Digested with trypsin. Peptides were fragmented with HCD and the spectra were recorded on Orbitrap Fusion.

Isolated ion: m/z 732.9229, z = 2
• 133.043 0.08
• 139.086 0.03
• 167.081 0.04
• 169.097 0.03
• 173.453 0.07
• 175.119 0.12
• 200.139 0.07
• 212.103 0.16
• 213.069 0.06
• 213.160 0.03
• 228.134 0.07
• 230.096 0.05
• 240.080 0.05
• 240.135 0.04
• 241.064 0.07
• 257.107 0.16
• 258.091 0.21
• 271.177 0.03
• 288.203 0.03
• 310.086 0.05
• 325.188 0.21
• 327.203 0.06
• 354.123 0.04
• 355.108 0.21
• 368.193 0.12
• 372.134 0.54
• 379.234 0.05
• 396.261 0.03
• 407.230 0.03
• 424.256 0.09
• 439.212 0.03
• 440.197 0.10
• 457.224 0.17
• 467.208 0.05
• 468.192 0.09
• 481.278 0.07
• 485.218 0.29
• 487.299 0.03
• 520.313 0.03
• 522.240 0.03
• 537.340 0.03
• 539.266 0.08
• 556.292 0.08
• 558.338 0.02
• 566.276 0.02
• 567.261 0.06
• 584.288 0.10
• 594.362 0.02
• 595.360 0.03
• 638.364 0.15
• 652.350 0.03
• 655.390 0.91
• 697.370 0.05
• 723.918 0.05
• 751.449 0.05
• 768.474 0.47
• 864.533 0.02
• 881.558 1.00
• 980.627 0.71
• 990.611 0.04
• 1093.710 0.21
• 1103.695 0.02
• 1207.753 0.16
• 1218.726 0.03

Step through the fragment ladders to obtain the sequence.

Precursor neutral mass is 1463.831 Da (m/z 732.9229, charge state 2+).

Reading from the C-terminal end, the y series starts at water plus a proton (19.018):
y1 175.119: +156.101 = R
y2 288.203: +113.084 = L/I
y4 487.299: +199.096 = a gap that may be A + Q (this step gives no order)
y5 558.338: +71.039 = A
y6 655.390: +97.052 = P
y7 768.474: +113.084 = L/I
y8 881.558: +113.084 = L/I
y9 980.627: +99.069 = V
y10 1093.710: +113.083 = L/I
y11 1207.753: +114.043 = N
From the end of the y ladder to the whole peptide (MH+): 257.09 = a gap that may be C(+57.02) + P, or E + Q (this step gives no order)

b series | from N-terminus | start H+ (1.007):
b2 258.091: +257.084 = a gap that may be C(+57.02) + P, or E + Q (this step gives no order)
b3 372.134: +114.043 = N
b4 485.218: +113.084 = L/I
b5 584.288: +99.070 = V
b6 697.370: +113.082 = L/I

Result: [257.084 Da]NLVLLPA[199.096 Da]LR, incomplete where a mass is shown. Mass does not tell L from I, so L stands for either.

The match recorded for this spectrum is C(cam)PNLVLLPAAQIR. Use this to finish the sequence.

The gap of 257.084 is C(cam)P, calculated 257.083.
The gap of 199.096 is AQ, calculated 199.096.
The peptide's calculated mass is 1463.828 Da.

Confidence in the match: 99%
Peak identities: a1 = 133.043 | internal PA = 169.097 | y1 = 175.119 | internal NL-CO = 200.139 | internal PN = 212.103 | internal LV = 213.160 | internal NL = 228.134 | a2 = 230.096 | b2-H2O = 240.080 | internal PAA = 240.135 | b2 = 258.091 | y2-NH3 = 271.177 | y2 = 288.203 | internal PNL = 325.188 | internal NLV = 327.203 | b3-H2O = 354.123 | b3-NH3 = 355.108 | internal PAAQ = 368.193 | b3 = 372.134 | internal PNLV = 424.256 | a4 = 457.224 | b4-H2O = 467.208 | b4-NH3 = 468.192 | internal PAAQI = 481.278 | b4 = 485.218 | y4 = 487.299 | internal PNLVL = 537.340 | a5 = 556.292 | y5 = 558.338 | b5-H2O = 566.276 | b5-NH3 = 567.261 | b5 = 584.288 | y6-NH3 = 638.364 | y6 = 655.390 | b6 = 697.370 | parent-H2O²⁺ = 723.918 | y7-NH3 = 751.449 | y7 = 768.474 | y8-NH3 = 864.533 | y8 = 881.558 | y9 = 980.627 | y10 = 1093.710 | y11 = 1207.753